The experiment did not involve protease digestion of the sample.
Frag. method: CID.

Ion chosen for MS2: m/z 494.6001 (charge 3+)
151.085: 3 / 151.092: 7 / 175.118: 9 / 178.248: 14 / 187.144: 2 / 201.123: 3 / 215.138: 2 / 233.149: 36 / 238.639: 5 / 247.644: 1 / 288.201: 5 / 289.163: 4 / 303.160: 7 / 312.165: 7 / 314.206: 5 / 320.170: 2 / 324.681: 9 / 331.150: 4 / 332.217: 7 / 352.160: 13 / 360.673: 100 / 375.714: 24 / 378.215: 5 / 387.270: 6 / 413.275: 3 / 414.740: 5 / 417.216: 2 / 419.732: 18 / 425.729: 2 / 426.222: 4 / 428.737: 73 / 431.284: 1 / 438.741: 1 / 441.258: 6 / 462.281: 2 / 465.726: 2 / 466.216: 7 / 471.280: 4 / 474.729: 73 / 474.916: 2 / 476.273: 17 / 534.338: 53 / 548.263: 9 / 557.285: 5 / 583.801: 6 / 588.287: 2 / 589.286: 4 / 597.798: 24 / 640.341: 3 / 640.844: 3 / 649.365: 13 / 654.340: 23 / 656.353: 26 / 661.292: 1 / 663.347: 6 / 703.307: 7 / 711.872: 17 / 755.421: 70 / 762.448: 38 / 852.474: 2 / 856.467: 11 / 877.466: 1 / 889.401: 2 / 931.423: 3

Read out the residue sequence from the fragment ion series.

Neutral mass 1480.778 Da (precursor m/z 494.6001, 3+).

The y-ion series, read from the C-terminus, with a start of 19.018 (water plus a proton):
y1 175.118: +156.100 = R
y2 288.201: +113.083 = L/I
y3 387.270: +99.069 = V
y4 534.338: +147.068 = F
y5 649.365: +115.027 = D
y6 762.448: +113.083 = L/I
Final y -> MH+: 719.34 = an unread stretch

b ions in order from the N-terminus, measured from a proton (1.007):
b2 320.170: +319.163 = a gap that fits R + Y (order open)
b3 476.273: +156.103 = R

Across the two ladders, b 476.273 to the complement of y 762.448: 244.07 = a gap that fits D + E, or M(+15.99) + P (order open)

Reading, N- to C-terminus: [319.163]R[244.07]LDFVLR (unresolved stretches are given as masses). Read L as L or I.

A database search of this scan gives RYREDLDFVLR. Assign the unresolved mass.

- RY: calculated 319.164, observed 319.163
- ED: calculated 244.070, observed 244.07
Whole peptide: calculated 1480.779 Da, measured 1480.778.

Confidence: confident, 99%
Fragment annotation: {"y1": 175.118, "b3²⁺": 238.639, "y2": 288.201, "b4²⁺": 303.160, "b2": 320.170, "b5-NH3²⁺": 352.160, "b5²⁺": 360.673, "y3": 387.270, "b6²⁺": 417.216, "b7-H2O²⁺": 465.726, "b7-NH3²⁺": 466.216, "b7²⁺": 474.729, "b3": 476.273, "y4": 534.338, "b8²⁺": 548.263, "b4-NH3": 588.287, "b9-NH3²⁺": 589.286, "b9²⁺": 597.798, "y5": 649.365, "b10²⁺": 654.340, "y10²⁺": 663.347, "y6": 762.448, "b7-NH3": 931.423}